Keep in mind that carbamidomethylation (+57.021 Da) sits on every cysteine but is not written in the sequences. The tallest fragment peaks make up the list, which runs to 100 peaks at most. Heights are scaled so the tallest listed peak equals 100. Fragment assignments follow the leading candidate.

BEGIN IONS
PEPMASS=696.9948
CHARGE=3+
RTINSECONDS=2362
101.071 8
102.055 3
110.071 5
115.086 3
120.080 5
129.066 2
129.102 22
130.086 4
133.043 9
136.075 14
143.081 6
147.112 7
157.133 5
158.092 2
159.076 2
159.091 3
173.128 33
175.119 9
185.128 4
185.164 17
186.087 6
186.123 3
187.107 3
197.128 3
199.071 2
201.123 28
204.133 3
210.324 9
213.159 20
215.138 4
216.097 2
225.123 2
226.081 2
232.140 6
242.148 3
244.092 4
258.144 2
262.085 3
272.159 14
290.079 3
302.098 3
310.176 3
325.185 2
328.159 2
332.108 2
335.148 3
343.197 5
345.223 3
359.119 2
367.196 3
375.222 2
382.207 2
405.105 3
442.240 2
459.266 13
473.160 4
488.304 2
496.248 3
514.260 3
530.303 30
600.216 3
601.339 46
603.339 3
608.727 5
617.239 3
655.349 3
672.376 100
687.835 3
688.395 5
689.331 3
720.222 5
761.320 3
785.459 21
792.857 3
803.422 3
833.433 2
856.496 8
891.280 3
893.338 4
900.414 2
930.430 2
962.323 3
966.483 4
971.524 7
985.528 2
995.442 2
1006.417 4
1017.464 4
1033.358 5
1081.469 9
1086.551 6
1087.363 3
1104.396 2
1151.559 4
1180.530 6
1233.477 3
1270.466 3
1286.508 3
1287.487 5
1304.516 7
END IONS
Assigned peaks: y1+ at 175.12; y2+ at 232.14; y3+ at 345.22; y4+ at 459.27; y5+ at 530.30; y6+ at 601.34; y7+ at 672.38; y8+ at 785.46; y9+ at 856.50; y10+ at 971.52; y11+ at 1086.55; b2+ at 201.12; b3+ at 272.16; b4+ at 343.20; b6+ at 514.26; b8+ at 761.32; b12+ at 1233.48; b13+ at 1304.52; y1-NH3+ at 158.09; y4-NH3+ at 442.24; y7-NH3+ at 655.35; b4-H2O+ at 325.19; b5-H2O+ at 382.21; b6-H2O+ at 496.25; b13-H2O+ at 1286.51; b13-NH3+ at 1287.49; a2+ at 173.13; internal AA-CO at 115.09; internal AG at 129.07; internal AA at 143.08; internal AI-CO at 157.13; internal AI at 185.13; internal AN at 186.09; internal QD-CO at 216.10; internal VAA at 242.15; internal QD at 244.09; internal DDA at 302.10; internal AAAN at 328.16; internal QDD at 359.12; internal NQDD at 473.16; Imm-Q at 101.07; Imm-C(cam) at 133.04
Hits:
#1 TVAAGNSCNQDDAIAAANLGR, almost certain
Elemental formula: C82H137N29O33S | Bonds covered: 16 of 20 | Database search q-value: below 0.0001

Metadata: Biological source: Actinia fragacea. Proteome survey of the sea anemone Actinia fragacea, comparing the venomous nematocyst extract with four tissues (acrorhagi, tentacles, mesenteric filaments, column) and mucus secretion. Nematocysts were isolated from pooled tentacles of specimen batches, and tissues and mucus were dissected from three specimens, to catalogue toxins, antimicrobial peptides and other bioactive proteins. Sample conditions: material: nematocysts; extract: SDT buffer protein extract, trypsin digest. enzyme=trypsin. Instrument used: Q Exactive HF.